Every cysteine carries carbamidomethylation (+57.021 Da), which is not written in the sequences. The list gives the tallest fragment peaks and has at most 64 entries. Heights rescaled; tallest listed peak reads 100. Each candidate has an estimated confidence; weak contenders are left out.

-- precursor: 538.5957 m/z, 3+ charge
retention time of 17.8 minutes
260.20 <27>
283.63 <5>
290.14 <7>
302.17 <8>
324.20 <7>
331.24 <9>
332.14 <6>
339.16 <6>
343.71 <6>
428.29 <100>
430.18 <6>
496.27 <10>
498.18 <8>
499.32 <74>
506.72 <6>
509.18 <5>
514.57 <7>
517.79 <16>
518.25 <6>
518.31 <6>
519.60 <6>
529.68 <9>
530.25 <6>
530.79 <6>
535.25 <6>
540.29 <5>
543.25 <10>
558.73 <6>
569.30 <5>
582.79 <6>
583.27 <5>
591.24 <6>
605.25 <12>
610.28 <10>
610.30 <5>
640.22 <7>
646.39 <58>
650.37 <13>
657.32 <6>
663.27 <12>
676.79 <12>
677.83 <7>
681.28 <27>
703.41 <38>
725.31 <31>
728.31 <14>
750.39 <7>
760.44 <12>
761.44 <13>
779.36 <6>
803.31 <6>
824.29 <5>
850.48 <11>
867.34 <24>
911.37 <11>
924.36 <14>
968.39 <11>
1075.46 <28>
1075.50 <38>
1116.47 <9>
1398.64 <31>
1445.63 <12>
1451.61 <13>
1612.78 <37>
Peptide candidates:
1. GLSTAVGDEGGFAPALK with an aluminium ion in place of three protons (+23.958 Da) (unlocalised), 90%
Protein: Enolase (eno, A0AAX0WI26) | Residues: 199-215
Ion assignments:
* 260.20 = y2
* 331.24 = y3
* 428.29 = y4
* 499.32 = y5
* 543.25 = y11^2
* 646.39 = y6
* 703.41 = y7
* 725.31 = b8
* 760.44 = y8
* 911.37 = b10
* 968.39 = b11

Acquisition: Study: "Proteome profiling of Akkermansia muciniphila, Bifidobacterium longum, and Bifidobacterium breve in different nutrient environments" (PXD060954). Source species: Akkermansia muciniphila ATCC BAA-835. The peptides result from digestion with trypsin. Instrument: timsTOF Pro.